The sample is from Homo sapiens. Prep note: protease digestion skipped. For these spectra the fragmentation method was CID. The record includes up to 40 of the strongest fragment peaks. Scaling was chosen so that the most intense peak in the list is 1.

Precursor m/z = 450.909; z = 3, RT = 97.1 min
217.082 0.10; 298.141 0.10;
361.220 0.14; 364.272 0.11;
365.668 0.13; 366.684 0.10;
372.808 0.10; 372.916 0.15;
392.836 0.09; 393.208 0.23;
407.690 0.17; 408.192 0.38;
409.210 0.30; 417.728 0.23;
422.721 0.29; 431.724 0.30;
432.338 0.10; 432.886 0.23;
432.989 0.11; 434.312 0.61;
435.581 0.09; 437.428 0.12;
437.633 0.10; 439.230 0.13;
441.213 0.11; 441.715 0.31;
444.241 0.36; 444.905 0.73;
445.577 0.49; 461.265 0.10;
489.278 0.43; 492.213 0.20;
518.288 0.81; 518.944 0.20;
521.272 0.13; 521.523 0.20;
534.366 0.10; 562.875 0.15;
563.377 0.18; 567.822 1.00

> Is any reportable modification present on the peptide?
None to report.

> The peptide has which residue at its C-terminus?
Arginine [R].

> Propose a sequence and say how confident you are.
DTVNRYLQSVR (almost certain)

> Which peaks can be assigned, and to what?
y9 2+: 567.82
y8 2+: 518.29
prec-H2O 3+: 444.91
y4: 489.28
b7 2+: 431.72
b7-H2O 2+: 422.72
y3: 361.22
b2: 217.08
y7 2+: 461.27
b3-H2O: 298.14

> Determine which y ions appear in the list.
y3, y4, y7, y8 and y9.

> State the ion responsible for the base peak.
The annotation at m/z 567.822 is y9 2+, which stands for the last 9 residues (VNRYLQSVR), charge 2+.

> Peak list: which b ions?
b2 and b7.

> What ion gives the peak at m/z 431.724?
The peak at m/z 431.724 is b7 2+: the first 7 residues (DTVNRYL), charge 2+.